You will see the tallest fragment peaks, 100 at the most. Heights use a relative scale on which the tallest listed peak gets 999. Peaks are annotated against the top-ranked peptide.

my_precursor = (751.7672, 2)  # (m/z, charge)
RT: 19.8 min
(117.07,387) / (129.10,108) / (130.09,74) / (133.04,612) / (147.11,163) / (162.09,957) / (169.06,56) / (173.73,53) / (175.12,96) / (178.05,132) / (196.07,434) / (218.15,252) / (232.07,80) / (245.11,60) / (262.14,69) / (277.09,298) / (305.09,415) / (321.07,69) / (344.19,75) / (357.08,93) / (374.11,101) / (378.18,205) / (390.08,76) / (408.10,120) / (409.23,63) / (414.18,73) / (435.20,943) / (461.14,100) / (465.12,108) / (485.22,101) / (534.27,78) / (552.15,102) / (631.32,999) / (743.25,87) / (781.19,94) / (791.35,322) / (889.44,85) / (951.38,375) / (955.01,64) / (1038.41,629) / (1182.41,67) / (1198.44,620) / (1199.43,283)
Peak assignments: 147.11 y1; 218.15 y2; 378.18 y3; 435.20 y4; 534.27 y5; 631.32 y6; 791.35 y7; 951.38 y8; 1038.41 y9; 1198.44 y10; 305.09 b2; 465.12 b3; 552.15 b4; 129.10 y1-18; 130.09 y1-17; 117.07 a1; 277.09 a2; 743.25 parent-17(2+); 232.07 int(C[+57.0215]A); 321.07 int(C[+57.0215]C[+57.0215]); 408.10 int(C[+57.0215]C[+57.0215]S); 414.18 int(C[+57.0215]PVG); 485.22 int(PVGC[+57.0215]A); 133.04 imm(C(cam))
Rank 1: [+57.0215]-SC[+57.0215]C[+57.0215]SC[+57.0215]C[+57.0215]PVGC[+57.0215]AK (confidence 85%)
PTMs: carbamidomethylation on the N-terminus, carbamidomethylation on C2, carbamidomethylation on C3, carbamidomethylation on C5, carbamidomethylation on C6 and carbamidomethylation on C10 | Formula: C54H91N19O21S5 | Precursor error: -2.8 ppm | Share of listed intensity explained: 71% | Bond coverage: 10 of 11 | Order not shown by the fragments: S1-C2

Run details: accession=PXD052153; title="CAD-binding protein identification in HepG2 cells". The specimen is from Homo sapiens. Cleavage enzyme: trypsin. Instrument and fragmentation method: Q Exactive, HCD.